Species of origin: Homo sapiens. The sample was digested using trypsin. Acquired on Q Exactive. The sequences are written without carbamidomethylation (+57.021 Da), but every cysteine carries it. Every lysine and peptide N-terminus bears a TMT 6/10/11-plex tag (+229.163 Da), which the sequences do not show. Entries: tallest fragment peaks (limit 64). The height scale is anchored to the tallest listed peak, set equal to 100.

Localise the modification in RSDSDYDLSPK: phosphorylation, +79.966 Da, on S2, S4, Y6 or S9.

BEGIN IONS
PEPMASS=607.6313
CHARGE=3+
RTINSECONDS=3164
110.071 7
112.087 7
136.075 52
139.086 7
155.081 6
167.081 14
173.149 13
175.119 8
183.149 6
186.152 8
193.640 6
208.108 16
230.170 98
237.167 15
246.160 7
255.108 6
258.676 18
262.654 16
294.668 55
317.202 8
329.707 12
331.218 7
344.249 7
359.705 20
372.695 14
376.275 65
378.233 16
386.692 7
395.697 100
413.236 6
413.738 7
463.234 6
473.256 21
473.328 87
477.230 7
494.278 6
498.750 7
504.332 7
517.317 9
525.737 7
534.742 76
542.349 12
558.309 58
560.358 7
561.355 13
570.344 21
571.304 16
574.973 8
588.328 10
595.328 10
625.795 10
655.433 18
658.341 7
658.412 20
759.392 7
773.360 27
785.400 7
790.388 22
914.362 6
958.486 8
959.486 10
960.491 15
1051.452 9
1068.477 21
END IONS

The fragment evidence, b6 2+ at 477.230, b7 2+ at 534.742 and b7 at 1068.477, agrees with S9 but not with Y6. Supporting ion data: b5 2+ at 395.697, b7 2+ at 534.742 and b5 at 790.388. Fit: S9, not S4. Placement on S9 fits b3 2+ at 294.668, b5 2+ at 395.697 and b7 2+ at 534.742; placement on S2 does not. Localized to S9: RSDSDYDLS[Phospho]PK.

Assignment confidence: confident
Fragment matches: immonium R-NH3 112.087, immonium Y 136.075, b1 2+ 193.640, cleaved tag 230.170, y2 2+ 237.167, b3 2+ 294.668, y1 376.275, b5-H2O 2+ 386.692, b5 2+ 395.697, y2 473.328, b6 2+ 477.230, b7-H2O 2+ 525.737, b7 2+ 534.742, y3-H3PO4 542.349, b3-NH3 571.304, precursor-H3PO4 3+ 574.973, b3 588.328, b9-H3PO4 2+ 625.795, y4-H3PO4 655.433, b4-NH3 658.341, b5-NH3 773.360, b5 790.388, b7-NH3 1051.452, b7 1068.477